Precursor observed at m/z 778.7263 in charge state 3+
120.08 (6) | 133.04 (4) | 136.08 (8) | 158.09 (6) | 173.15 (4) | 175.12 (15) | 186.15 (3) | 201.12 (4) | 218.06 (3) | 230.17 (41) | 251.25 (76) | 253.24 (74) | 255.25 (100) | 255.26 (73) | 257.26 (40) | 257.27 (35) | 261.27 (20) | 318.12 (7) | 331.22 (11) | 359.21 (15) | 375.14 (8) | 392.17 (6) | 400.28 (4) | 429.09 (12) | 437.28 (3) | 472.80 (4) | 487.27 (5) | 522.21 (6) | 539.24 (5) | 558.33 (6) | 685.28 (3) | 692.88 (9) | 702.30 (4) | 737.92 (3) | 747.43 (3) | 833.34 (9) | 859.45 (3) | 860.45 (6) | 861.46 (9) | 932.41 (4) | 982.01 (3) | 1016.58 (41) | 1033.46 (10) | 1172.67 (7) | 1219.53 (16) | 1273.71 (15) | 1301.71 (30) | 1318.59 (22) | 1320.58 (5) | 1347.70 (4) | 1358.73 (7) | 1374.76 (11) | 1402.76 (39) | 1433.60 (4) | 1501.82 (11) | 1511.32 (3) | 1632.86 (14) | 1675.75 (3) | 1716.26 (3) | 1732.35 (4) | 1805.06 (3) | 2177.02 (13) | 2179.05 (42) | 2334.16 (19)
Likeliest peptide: (tmt)-EQGK(tmt)DVGETVMYFGC(cam)R
Confidence: 0.99
PTMs: a TMT 6/10/11-plex tag on the N-terminus, a TMT 6/10/11-plex tag on K4 and carbamidomethylation on C15 | Theoretical neutral mass: 2333.1550 Da | Cleavages seen: 13 of 15 | Protein's organism: Cyprinodon variegatus | Precursor neutral mass: 2333.157 Da | Residues the ladder does not order: G3-K4, G14-C15
Identified fragments:
120.08 (6) "immonium F" | 133.04 (4) "immonium C(cam)" | 136.08 (8) "immonium Y" | 158.09 (6) "y1-NH3" | 173.15 (4) "n/a" | 175.12 (15) "y1" | 186.15 (3) "n/a" | 201.12 (4) "n/a" | 218.06 (3) "n/a" | 230.17 (41) "tag ion" | 251.25 (76) "n/a" | 253.24 (74) "n/a" | 255.25 (100) "n/a" | 255.26 (73) "n/a" | 257.26 (40) "n/a" | 257.27 (35) "n/a" | 261.27 (20) "n/a" | 318.12 (7) "y2-NH3" | 331.22 (11) "a1" | 359.21 (15) "b1" | 375.14 (8) "y3-NH3" | 392.17 (6) "y3" | 400.28 (4) "n/a" | 429.09 (12) "n/a" | 437.28 (3) "n/a" | 472.80 (4) "n/a" | 487.27 (5) "b2" | 522.21 (6) "y4-NH3" | 539.24 (5) "y4" | 558.33 (6) "b6++" | 685.28 (3) "y5-NH3" | 692.88 (9) "b9-H2O++" | 702.30 (4) "y5" | 737.92 (3) "n/a" | 747.43 (3) "n/a" | 833.34 (9) "y6" | 859.45 (3) "n/a" | 860.45 (6) "n/a" | 861.46 (9) "n/a" | 932.41 (4) "y7" | 982.01 (3) "n/a" | 1016.58 (41) "b5" | 1033.46 (10) "y8" | 1172.67 (7) "b7" | 1219.53 (16) "y10" | 1273.71 (15) "a8" | 1301.71 (30) "b8" | 1318.59 (22) "y11" | 1320.58 (5) "n/a" | 1347.70 (4) "n/a" | 1358.73 (7) "n/a" | 1374.76 (11) "a9" | 1402.76 (39) "b9" | 1433.60 (4) "y12" | 1501.82 (11) "b10" | 1511.32 (3) "n/a" | 1632.86 (14) "b11" | 1675.75 (3) "n/a" | 1716.26 (3) "n/a" | 1732.35 (4) "n/a" | 1805.06 (3) "n/a" | 2177.02 (13) "n/a" | 2179.05 (42) "n/a" | 2334.16 (19) "precursor"

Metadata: Sample organism: Cyprinodon variegatus. Proteolysis was carried out with trypsin. The instrument used was LTQ Orbitrap Elite.